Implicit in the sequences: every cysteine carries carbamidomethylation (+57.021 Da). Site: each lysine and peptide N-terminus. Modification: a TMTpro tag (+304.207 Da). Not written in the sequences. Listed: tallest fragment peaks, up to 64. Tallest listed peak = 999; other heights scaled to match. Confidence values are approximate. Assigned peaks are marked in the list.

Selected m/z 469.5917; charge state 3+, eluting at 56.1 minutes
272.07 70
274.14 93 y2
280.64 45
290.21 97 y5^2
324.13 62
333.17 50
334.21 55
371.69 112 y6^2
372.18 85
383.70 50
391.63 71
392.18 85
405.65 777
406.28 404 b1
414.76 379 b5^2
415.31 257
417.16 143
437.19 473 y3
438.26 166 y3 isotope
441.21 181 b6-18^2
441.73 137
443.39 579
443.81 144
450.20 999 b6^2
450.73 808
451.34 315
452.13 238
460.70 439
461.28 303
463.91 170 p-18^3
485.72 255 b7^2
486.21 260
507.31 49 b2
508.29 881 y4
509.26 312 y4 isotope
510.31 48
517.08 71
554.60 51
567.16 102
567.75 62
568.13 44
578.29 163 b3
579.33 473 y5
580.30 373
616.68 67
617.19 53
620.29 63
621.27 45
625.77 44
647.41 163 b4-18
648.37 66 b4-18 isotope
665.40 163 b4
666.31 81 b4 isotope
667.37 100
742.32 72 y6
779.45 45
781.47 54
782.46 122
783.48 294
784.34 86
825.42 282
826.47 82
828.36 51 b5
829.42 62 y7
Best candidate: TTASYAAYVR
Confidence: firm, 99%
Other candidates: none close
Modified residues: only the fixed ones
Molecular formula: C57[13C]7H100N14[15N]2O19
Protein match: Putative secreted protein (KY5_3505, A0A291QAL8)
Position in protein: 493-502
Observed mass: 1405.753 Da

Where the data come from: Sampled organism(s): Streptomyces formicae. Sample conditions: material: whole-cell biomass; medium: SFM agar; time: 5 days growth. Peptides were generated by digestion with trypsin. Instrument = Orbitrap Eclipse; fragmentation = CID. Fragments were measured at unit resolution, so match them within 0.5 m/z.